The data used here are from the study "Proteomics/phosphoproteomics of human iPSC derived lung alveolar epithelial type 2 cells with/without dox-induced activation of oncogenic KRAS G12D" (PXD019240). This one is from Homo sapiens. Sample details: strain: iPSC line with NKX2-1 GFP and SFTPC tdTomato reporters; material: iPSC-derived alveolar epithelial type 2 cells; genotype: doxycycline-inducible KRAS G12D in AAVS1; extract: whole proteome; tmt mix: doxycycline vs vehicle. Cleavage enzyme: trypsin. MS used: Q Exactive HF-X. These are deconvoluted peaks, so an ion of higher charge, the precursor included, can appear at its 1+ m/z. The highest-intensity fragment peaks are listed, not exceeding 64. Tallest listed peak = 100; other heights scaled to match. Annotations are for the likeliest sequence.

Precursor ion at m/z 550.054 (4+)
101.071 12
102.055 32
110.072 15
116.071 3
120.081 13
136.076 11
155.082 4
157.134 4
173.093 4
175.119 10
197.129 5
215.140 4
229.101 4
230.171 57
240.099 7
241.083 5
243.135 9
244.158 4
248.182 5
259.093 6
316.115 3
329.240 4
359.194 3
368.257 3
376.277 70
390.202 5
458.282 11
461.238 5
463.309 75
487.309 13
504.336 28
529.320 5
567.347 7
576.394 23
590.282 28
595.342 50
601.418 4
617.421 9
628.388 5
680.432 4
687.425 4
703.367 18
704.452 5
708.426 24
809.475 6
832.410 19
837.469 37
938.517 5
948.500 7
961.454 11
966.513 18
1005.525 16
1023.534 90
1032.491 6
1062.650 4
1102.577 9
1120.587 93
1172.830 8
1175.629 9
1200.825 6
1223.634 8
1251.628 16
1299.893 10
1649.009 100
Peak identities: [(376.277, "y1 +K(tmt)"), (463.309, "y2 +S"), (576.394, "y3 +L"), (704.452, "y4 +Q"), (329.240, "b1 +(tmt)-V"), (458.282, "b2 +E"), (595.342, "b3 +H"), (708.426, "b4 +L"), (837.469, "b5 +E"), (966.513, "b6 +E"), (1023.534, "b7 +G"), (1120.587, "b8 +P"), (1251.628, "b9 +M"), (687.425, "y4-NH3"), (948.500, "b6-H2O"), (1005.525, "b7-H2O"), (1102.577, "b8-H2O"), (567.347, "a3"), (680.432, "a4"), (809.475, "a5"), (938.517, "a6"), (1223.634, "a9"), (155.082, "int GP"), (215.140, "int LE-CO"), (229.101, "int PM"), (241.083, "int EE-H2O"), (243.135, "int LE"), (259.093, "int EE"), (316.115, "int EEG"), (101.071, "Q immonium"), (102.055, "E immonium"), (110.072, "H immonium"), (230.171, "cleaved tag")]
Match: (tmt)-VEHLEEGPMIEQLSK(tmt)
Est. probability: 99%
PTMs: a TMT 6/10/11-plex tag on the N-terminus and a TMT 6/10/11-plex tag on K15; Elemental formula: C91[13C]8H163N21[15N]2O30S; Calculated mass: 2196.1866 Da; Explained intensity: 67%; From protein: Large ribosomal subunit protein mL42 (MRPL42, Q9Y6G3); Organism: Homo sapiens; Residues the ladder does not order: I10-E11